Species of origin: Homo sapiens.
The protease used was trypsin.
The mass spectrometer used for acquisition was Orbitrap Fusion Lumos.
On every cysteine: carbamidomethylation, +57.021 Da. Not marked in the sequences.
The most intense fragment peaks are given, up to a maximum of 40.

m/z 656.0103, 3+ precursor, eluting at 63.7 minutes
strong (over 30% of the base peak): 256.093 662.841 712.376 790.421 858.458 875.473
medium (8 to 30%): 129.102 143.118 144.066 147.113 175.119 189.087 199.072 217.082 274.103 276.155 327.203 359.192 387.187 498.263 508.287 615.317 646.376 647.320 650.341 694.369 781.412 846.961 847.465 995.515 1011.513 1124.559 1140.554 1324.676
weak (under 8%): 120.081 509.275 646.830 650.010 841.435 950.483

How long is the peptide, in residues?
It contains 17 residues.

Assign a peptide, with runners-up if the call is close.
DTGIK(+27.99)VTVEHPDKLEEK
Assignment confidence: 0.90

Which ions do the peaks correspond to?
y13^2 790.421; y15^2 875.473; y12^2 712.376; y11^2 662.841; y7 858.458; b3-H2O 256.093; a2 189.087; b2 217.082; GIK(+27.99) internal 327.203; y9 1124.559; y8 995.515; y11 1324.676; a4 359.192; b2-H2O 199.072; parent-H2O^3 iso1 650.341; y14^2 iso1 847.465; y1 147.113; y2 276.155; y1-H2O 129.102; b4 387.187; y14^2 846.961; b3 274.103; y5 646.376; b14^2 781.412; y8^2 498.263; parent-H2O^3 650.010; y7-NH3 841.435